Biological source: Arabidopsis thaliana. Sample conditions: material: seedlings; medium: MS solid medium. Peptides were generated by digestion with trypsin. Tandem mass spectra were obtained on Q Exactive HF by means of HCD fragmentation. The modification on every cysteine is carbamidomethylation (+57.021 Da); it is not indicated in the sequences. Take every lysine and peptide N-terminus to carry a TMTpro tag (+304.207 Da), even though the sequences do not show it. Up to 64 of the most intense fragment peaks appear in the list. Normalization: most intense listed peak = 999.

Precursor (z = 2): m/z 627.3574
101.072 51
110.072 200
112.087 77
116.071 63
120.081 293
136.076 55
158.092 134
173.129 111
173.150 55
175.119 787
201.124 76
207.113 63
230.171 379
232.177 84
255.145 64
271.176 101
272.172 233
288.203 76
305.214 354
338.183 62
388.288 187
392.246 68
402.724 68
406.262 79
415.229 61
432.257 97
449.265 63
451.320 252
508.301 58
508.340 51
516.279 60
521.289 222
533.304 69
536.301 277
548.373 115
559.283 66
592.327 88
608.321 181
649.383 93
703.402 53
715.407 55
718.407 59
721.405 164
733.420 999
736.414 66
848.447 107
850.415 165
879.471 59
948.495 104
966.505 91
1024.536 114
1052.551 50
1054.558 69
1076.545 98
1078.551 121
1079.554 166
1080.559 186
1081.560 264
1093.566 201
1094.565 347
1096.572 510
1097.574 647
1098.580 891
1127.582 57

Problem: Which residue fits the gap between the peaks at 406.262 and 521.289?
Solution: Gap of 115.027 observed, consistent with residue mass 115.027 for aspartate (D).

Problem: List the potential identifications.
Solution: TDSLTGSIR
Chance of being right: 0.99

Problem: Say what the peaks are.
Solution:
112.087,imm(R-NH3)
158.092,y1-NH3
175.119,y1
271.176,y2-NH3
288.203,y2
305.214,intact tag
406.262,b1
415.229,y4-NH3
432.257,y4
516.279,y5-NH3
521.289,b2
533.304,y5
608.321,b3
715.407,y7-H2O
721.405,b4
733.420,y7
848.447,y8
879.471,b6
948.495,b7-H2O
966.505,b7

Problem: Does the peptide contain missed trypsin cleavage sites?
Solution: Missed sites: 0.

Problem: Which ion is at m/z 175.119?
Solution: The m/z 175.119 peak is y1, meaning the last residue (R), charge 1+.

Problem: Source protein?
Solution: Probable galactinol--sucrose galactosyltransferase 6 (RFS6, Q8RX87), residues 588 to 596 (other genes whose proteins hold it: 5).

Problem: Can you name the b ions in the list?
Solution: b1, b2, b3, b4, b6 and b7.